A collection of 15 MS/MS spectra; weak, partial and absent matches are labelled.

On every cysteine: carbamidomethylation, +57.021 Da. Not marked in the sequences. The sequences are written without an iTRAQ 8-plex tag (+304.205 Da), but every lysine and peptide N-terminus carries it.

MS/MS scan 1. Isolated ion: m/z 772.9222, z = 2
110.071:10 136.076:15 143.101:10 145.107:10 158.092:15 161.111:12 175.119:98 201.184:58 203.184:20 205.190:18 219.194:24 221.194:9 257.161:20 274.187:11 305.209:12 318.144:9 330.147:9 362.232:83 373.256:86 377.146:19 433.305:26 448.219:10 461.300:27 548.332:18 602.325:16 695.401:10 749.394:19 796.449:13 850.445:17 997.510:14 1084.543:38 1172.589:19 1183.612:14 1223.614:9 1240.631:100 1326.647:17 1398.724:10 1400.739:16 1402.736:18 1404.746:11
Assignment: GVSFTFGGDVVR
Posterior probability: 99%
Alternatives: none close
Error: -0.2 ppm
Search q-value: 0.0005
Neutral mass: 1543.830 Da
Interpreted peaks:
175.119,y1
274.187,y2
373.256,y3
602.325,y6
749.394,y7
850.445,y8
997.510,y9
1084.543,y10
1183.612,y11
362.232,b1
461.300,b2
548.332,b3
695.401,b4
796.449,b5
1172.589,b9
158.092,y1-NH3
257.161,y2-NH3
433.305,a2
377.146,internal FGGD

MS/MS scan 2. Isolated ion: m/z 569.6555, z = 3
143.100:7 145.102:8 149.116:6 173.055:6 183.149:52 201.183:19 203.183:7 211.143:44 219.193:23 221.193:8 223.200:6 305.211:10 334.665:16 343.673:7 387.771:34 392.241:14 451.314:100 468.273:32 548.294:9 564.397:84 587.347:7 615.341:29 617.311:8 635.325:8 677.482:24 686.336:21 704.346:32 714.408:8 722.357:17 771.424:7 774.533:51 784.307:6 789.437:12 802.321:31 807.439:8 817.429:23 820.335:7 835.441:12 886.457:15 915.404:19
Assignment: SS[+79.9663]SSSIPLLK
Posterior probability: 45%
Alternatives: SSS[+79.9663]SSIPLLK (prob. 45%); SSSS[+79.9663]SIPLLK (prob. 5%)
The fragments leave the site open.
Neutral mass: 1705.945 Da
Interpreted peaks under the best match:
451.314,y1
564.397,y2
677.482,y3
774.533,y4
387.771,y4 2+
392.241,b1
820.335,b5
548.294,b3-H3PO4
635.325,b4-H3PO4
722.357,b5-H3PO4
802.321,b5-H2O
835.441,b6-H3PO4
915.404,b6-H2O
183.149,internal IP-CO
211.143,internal IP
305.211,whole tag

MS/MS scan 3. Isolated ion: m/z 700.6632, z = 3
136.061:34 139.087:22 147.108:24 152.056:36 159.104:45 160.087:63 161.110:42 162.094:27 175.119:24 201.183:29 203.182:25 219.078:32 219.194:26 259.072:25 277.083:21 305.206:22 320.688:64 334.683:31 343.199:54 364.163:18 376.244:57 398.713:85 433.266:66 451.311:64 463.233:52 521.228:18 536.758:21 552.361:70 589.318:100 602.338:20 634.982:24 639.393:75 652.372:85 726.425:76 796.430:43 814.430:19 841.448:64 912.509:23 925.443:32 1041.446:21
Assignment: AGSS[+79.9663]PQEM[+15.9949]ADSSTK
Posterior probability: 90%
Alternatives: AGS[+79.9663]SPQEM[+15.9949]ADSSTK (prob. 10%)
The fragments leave the site open.
Error: -1.2 ppm
Neutral mass: 2098.968 Da
Interpreted peaks under the best match:
451.311,y1
552.361,y2
639.393,y3
726.425,y4
841.448,y5
376.244,b1
433.266,b2
1041.446,b7
589.318,b4-H3PO4
814.430,b6-H3PO4

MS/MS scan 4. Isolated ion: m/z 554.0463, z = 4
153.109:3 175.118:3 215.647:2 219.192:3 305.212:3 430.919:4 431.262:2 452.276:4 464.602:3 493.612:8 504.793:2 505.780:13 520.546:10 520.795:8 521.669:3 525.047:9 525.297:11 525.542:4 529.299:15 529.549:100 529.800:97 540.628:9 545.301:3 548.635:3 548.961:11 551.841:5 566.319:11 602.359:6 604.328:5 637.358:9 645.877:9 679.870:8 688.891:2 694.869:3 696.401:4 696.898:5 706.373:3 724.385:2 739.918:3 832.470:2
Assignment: FGGASTSTGGKGS[+79.9663]VRR
Posterior probability: 90%
Alternatives: FGGASTST[+79.9663]GGKGSVRR (prob. 5%)
The fragments leave the site open.
Error: -0.6 ppm
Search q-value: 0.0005
Neutral mass: 2212.156 Da
Interpreted peaks under the best match:
175.118,y1
215.647,y3 2+
694.869,y10 2+
452.276,b1
566.319,b3
637.358,b4
724.385,b5
551.841,y8-H3PO4 2+
602.359,y9-H3PO4 2+
645.877,y10-H3PO4 2+
696.401,y11-H3PO4 2+
739.918,y12-H3PO4 2+
832.470,y15-H3PO4 2+
706.373,b5-H2O
529.549,precursor-H3PO4 4+
305.212,whole tag
529.800,precursor-H3PO4 4+ M+1
696.898,y11-H3PO4 2+ M+1

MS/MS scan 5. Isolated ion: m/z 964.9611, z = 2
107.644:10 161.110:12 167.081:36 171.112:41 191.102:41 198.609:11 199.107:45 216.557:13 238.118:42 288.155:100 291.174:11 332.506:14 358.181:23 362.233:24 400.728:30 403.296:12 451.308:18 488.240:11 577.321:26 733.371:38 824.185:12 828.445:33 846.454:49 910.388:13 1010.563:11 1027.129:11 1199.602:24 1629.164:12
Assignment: GTGGSSLLEEAPS[+79.9663]APTA
Posterior probability: 40%
Alternatives: GTGGSS[+79.9663]LLEEAPSAPTA (prob. 25%); GTGGS[+79.9663]SLLEEAPSAPTA (prob. 20%)
The fragments leave the site open.
Neutral mass: 1927.908 Da
Interpreted peaks under the best match:
191.102,y2
288.155,y3
362.233,b1
577.321,b4
733.371,b6-H2O
846.454,b7-H2O

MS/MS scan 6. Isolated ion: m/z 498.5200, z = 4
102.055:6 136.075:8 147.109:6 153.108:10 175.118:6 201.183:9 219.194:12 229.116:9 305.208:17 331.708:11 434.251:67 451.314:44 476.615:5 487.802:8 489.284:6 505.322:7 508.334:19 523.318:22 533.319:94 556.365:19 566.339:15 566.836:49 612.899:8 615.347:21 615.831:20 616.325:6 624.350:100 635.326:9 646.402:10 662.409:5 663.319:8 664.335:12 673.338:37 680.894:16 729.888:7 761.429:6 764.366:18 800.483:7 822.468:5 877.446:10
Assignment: EVLDSAS[+79.9663]RLQGK
Posterior probability: 95%
Alternatives: none close
Error: -10.1 ppm
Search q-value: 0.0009
Neutral mass: 1990.051 Da
Interpreted peaks:
451.314,y1
508.334,y2
673.338,y9 2+
434.251,b1
533.319,b2
646.402,b3
761.429,b4
487.802,y6-H3PO4 2+
523.318,y7-H3PO4 2+
566.836,y8-H3PO4 2+
624.350,y9-H3PO4 2+
664.335,y9-H2O 2+
680.894,y10-H3PO4 2+
505.322,a2
229.116,internal LD
102.055,imm E
305.208,whole tag

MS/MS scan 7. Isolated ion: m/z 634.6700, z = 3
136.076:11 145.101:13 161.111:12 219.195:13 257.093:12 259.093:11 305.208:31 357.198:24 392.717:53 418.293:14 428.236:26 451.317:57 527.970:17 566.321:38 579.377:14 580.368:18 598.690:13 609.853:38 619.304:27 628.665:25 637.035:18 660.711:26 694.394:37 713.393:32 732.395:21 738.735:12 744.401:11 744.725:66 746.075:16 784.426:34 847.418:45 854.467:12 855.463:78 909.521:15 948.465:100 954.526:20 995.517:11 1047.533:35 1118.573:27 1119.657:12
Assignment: FNFAAVTDLDELSR
Posterior probability: 99%
Alternatives: none close
Error: +2.3 ppm
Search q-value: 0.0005
Neutral mass: 1900.988 Da
Interpreted peaks:
619.304,y5
732.395,y6
847.418,y7
948.465,y8
1047.533,y9
1118.573,y10
566.321,b2
713.393,b3
784.426,b4
855.463,b5
954.526,b6
628.665,precursor-H2O 3+

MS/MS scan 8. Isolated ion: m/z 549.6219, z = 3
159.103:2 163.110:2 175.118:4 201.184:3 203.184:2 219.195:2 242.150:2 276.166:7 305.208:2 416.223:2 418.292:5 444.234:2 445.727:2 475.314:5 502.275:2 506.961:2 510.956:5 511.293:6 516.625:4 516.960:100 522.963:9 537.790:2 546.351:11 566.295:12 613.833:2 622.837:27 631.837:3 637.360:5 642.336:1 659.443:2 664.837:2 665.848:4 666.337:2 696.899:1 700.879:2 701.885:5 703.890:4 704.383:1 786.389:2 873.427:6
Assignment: LGALSGSSRAS[+79.9663]TR
Posterior probability: 60%
Alternatives: LGALS[+79.9663]GSSRASTR (prob. 15%); LGALSGSS[+79.9663]RASTR (prob. 10%); LGALSGS[+79.9663]SRASTR (prob. 10%)
The fragments leave the site open.
Neutral mass: 1645.844 Da
Interpreted peaks under the best match:
175.118,y1
276.166,y2
418.292,b1
475.314,b2
546.351,b3
659.443,b4
416.223,y4-H3PO4
445.727,y9-H3PO4 2+
502.275,y10-H3PO4 2+
537.790,y11-H3PO4 2+
566.295,y12-H3PO4 2+
637.360,b11-H3PO4 2+
516.960,precursor-H3PO4 3+
242.150,internal GAL
305.208,whole tag

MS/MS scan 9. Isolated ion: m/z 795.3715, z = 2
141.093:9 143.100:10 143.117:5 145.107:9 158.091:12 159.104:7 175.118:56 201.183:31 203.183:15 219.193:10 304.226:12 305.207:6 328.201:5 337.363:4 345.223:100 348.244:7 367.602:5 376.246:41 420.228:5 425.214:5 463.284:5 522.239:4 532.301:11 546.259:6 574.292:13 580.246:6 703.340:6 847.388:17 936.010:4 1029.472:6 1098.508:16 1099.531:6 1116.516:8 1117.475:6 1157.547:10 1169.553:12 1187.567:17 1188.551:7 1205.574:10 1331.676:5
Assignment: ASS[+79.9663]IGSENDGLR
Posterior probability: 95%
Alternatives: none close
Error: -7.3 ppm
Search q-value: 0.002
Neutral mass: 1588.728 Da
Interpreted peaks:
175.118,y1
345.223,y3
574.292,y5
703.340,y6
847.388,y8
376.246,b1
463.284,b2
158.091,y1-NH3
1116.516,y11-H3PO4
532.301,b3-H3PO4

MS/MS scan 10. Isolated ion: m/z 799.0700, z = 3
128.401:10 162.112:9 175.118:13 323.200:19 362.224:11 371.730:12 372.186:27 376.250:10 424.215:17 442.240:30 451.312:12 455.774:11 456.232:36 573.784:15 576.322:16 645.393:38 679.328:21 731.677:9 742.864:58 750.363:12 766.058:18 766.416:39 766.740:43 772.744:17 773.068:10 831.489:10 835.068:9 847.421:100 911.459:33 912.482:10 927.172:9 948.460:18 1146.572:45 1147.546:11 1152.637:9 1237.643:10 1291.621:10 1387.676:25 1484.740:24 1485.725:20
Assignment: TRT[+79.9663]PAPPGSPTTPASSSTAAR
Posterior probability: 85%
Alternatives: T[+79.9663]RTPAPPGSPTTPASSSTAAR (prob. 15%)
The fragments leave the site open.
Error: +1.4 ppm
Neutral mass: 2394.188 Da
Interpreted peaks under the best match:
175.118,y1
679.328,y7
750.363,y8
847.421,y9
424.215,y9 2+
948.460,y10
1146.572,y12
573.784,y12 2+
1387.676,y15
1484.740,y16
742.864,y16 2+
372.186,b3 2+
911.459,b5
456.232,b5 2+
645.393,b3-H3PO4
323.200,b3-H3PO4 2+
371.730,b4-H3PO4 2+
455.774,b6-H3PO4 2+
576.322,b9-H3PO4 2+
766.416,precursor-H3PO4 3+

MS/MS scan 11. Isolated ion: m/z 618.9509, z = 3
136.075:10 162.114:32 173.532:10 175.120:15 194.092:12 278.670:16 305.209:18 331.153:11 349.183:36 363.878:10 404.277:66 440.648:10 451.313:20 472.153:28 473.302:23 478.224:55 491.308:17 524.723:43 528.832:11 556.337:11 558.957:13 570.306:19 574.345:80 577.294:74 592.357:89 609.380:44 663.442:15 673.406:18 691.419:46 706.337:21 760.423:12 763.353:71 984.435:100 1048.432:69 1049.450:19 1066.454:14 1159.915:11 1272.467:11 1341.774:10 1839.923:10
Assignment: VSTVSS[+79.9663]M[+15.9949]GEVESSR
Posterior probability: 65%
Alternatives: VSTVS[+79.9663]SM[+15.9949]GEVESSR (prob. 35%)
The fragments leave the site open.
Neutral mass: 1853.831 Da
Interpreted peaks under the best match:
175.120,y1
349.183,y3
478.224,y4
577.294,y5
706.337,y6
763.353,y7
404.277,b1
491.308,b2
592.357,b3
691.419,b4
1066.454,y10-H3PO4
473.302,b2-H2O
574.345,b3-H2O
673.406,b4-H2O
305.209,whole tag

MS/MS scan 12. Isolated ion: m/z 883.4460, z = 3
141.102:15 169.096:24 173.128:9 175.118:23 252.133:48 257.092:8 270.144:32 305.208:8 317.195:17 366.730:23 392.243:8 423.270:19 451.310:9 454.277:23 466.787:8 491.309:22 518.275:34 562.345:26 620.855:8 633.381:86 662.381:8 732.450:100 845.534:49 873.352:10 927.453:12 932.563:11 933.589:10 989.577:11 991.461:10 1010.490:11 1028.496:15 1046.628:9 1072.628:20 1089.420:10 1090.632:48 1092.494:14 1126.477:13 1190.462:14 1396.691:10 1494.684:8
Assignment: SVAAVISGTPATVTSETSS[+79.9663]PVM[+15.9949]R
Posterior probability: 70%
Alternatives: SVAAVISGTPATVTSETS[+79.9663]SPVM[+15.9949]R (prob. 15%); SVAAVISGTPATVTSET[+79.9663]SSPVM[+15.9949]R (prob. 10%)
The fragments leave the site open.
Neutral mass: 2647.316 Da
Interpreted peaks under the best match:
175.118,y1
518.275,y4
873.352,y7
1089.420,y9
1190.462,y10
392.243,b1
491.309,b2
562.345,b3
633.381,b4
732.450,b5
845.534,b6
932.563,b7
989.577,b8
1090.632,b9
454.277,y4-CH4SO
1092.494,y10-H3PO4
1072.628,b9-H2O
141.102,internal PA-CO
169.096,internal PA
252.133,internal TPA-H2O
270.144,internal TPA
305.208,whole tag

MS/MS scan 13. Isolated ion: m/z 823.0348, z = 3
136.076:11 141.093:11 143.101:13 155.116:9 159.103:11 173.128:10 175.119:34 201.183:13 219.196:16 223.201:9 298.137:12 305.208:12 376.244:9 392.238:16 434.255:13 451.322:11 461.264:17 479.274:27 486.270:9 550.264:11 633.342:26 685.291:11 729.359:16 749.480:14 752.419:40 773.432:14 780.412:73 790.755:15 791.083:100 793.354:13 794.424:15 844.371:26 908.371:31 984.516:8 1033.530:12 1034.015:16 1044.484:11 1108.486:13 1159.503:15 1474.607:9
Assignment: SSPGFPSS[+79.9663]LDSIDNEEM[+15.9949]VR
Posterior probability: 50%
Alternatives: SSPGFPS[+79.9663]SLDSIDNEEM[+15.9949]VR (prob. 45%)
The fragments leave the site open.
Neutral mass: 2466.083 Da
Interpreted peaks under the best match:
175.119,y1
550.264,y4
793.354,y6
908.371,y7
1108.486,y9
392.238,b1
479.274,b2
633.342,b4
780.412,b5
844.371,y7-CH4SO
1044.484,y9-CH4SO
461.264,b2-H2O
1033.530,b8-H3PO4
752.419,a5
305.208,whole tag

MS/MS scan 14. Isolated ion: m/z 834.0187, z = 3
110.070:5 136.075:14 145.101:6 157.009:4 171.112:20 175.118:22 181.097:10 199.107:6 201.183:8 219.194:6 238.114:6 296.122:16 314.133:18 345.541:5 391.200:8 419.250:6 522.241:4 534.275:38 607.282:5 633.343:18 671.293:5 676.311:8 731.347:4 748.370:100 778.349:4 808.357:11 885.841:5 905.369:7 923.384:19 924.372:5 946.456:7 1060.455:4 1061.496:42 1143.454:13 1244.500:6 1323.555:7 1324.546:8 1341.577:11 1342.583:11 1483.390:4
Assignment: NDVDPTDPTGYDNSS[+79.9663]FTDR
Posterior probability: 55%
Alternatives: NDVDPTDPTGYDNSSFT[+79.9663]DR (prob. 30%); NDVDPTDPTGYDNS[+79.9663]SFTDR (prob. 10%)
The fragments leave the site open.
Neutral mass: 2499.034 Da
Interpreted peaks under the best match:
175.118,y1
419.250,b1
534.275,b2
633.343,b3
748.370,b4
946.456,b6
1061.496,b7
607.282,y5-H3PO4
808.357,y7-H3PO4
923.384,y8-H3PO4
1143.454,y10-H3PO4
1244.500,y11-H3PO4
1341.577,y12-H3PO4
671.293,y12-H3PO4 2+
731.347,b4-NH3
171.112,internal PT-CO
181.097,internal PT-H2O
199.107,internal PT
296.122,internal DPT-H2O
314.133,internal DPT
136.075,imm Y
1342.583,y12-H3PO4 M+1

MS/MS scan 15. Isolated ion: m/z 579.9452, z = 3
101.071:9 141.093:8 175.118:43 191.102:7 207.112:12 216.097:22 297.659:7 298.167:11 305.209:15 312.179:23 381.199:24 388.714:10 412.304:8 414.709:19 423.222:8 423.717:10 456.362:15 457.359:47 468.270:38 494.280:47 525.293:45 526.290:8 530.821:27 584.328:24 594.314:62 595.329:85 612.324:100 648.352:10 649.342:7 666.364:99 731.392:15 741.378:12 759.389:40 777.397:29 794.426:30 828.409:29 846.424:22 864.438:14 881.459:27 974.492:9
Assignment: YGSFSQATLS[+79.9663]HR
Posterior probability: 99%
Alternatives: none close
Error: -3.0 ppm
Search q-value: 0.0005
Neutral mass: 1736.814 Da
Interpreted peaks:
175.118,y1
312.179,y2
468.270,b1
525.293,b2
612.324,b3
759.389,b4
846.424,b5
974.492,b6
381.199,y3-H3PO4
191.102,y3-H3PO4 2+
494.280,y4-H3PO4
595.329,y5-H3PO4
298.167,y5-H3PO4 2+
666.364,y6-H3PO4
794.426,y7-H3PO4
881.459,y8-H3PO4
594.314,b3-H2O
741.378,b4-H2O
828.409,b5-H2O
584.328,a3
731.392,a4
216.097,internal SQ
101.071,imm Q
305.209,whole tag

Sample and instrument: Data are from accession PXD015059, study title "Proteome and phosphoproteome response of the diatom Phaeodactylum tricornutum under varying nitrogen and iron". The sample under study is from Phaeodactylum tricornutum. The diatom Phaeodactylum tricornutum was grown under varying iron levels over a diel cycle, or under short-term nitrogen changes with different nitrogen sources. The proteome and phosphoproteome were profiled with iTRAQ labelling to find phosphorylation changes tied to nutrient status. The protease used was trypsin. Data acquired on LTQ Orbitrap Velos.